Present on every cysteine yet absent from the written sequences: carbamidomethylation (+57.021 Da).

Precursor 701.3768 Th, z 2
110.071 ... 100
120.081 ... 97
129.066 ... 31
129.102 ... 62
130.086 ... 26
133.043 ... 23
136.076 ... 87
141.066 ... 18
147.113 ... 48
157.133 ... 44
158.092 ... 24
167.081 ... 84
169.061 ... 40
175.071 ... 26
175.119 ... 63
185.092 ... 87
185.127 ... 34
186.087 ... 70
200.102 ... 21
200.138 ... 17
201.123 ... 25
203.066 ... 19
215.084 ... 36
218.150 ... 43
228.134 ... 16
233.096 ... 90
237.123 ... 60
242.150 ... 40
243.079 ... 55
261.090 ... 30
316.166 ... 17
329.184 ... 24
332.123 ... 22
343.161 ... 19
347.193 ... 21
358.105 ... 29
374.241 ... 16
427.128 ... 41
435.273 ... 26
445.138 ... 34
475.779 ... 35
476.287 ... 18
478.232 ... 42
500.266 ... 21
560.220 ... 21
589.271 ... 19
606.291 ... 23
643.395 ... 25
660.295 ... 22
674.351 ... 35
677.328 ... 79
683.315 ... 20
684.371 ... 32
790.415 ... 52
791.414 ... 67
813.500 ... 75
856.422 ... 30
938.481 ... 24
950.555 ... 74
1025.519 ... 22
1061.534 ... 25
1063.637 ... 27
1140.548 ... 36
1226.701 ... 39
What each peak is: 147.113 -> y1, 374.241 -> y3, 684.371 -> y5, 1061.534 -> y8, 185.127 -> b2, 242.150 -> b3, 129.102 -> y1-H2O, 130.086 -> y1-NH3, 157.133 -> a2, 120.081 -> imm(F), 136.076 -> imm(Y)
Interpretation: IAGVDYVYFVQK
Confidence: confident
Also possible: nothing close
Elemental formula: C68H100N14O18
Monoisotopic mass: 1400.7340 Da
Share of listed intensity explained: 20%
Cleavages seen: 6 of 11
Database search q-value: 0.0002
Observed mass: 1400.739 Da
Order not shown by the fragments: I1-A2, D5-V7, Y8-F9, V10-Q11
Likely co-fragmented peptide: EMDSFLAQMEAK/2 at m/z 700.31, with 218.150 -> y2, 261.090 -> b2, 347.193 -> y3, 478.232 -> y4, 606.291 -> y5, 677.328 -> y6, 790.415 -> y7

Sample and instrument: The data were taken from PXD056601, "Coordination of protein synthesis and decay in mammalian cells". The origin of the sample is Mus musculus. Proteins were subjected to digestion with trypsin. Tandem mass spectra were obtained on Orbitrap Exploris 480 by means of HCD fragmentation.